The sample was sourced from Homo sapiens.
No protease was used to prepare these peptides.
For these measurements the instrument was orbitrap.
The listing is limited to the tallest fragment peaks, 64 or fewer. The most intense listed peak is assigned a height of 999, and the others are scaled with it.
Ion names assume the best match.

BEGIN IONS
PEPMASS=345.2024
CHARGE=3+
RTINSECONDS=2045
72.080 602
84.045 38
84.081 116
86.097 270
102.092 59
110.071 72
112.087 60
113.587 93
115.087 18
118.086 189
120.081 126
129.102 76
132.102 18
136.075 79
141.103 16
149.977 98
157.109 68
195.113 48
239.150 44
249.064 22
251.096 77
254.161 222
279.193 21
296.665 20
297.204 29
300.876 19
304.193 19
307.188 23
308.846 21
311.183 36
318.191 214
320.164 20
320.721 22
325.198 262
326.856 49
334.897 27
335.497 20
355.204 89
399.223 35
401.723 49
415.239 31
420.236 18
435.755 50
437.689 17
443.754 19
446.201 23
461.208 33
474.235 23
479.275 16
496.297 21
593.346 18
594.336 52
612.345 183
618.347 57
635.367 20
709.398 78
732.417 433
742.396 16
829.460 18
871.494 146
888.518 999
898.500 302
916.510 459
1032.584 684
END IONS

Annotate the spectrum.
immonium V = 72.08; immonium R-17 = 112.09; y1 = 118.09; int(PP) = 195.11; b2 = 254.16; a3 = 297.20; b3-18 = 307.19; int(PGR) = 311.18; b6^2 = 318.19; b3 = 325.20; y7^2 = 355.20; y4 = 399.22; b8^2 = 415.24; b5 = 479.28; y6-18 = 594.34; y6 = 612.35; b6-17 = 618.35; b6 = 635.37; y7 = 709.40; b7 = 732.42; a9 = 888.52; b9-18 = 898.50; b9 = 916.51

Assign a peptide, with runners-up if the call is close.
{"RPAPGRPPSV": "99%"}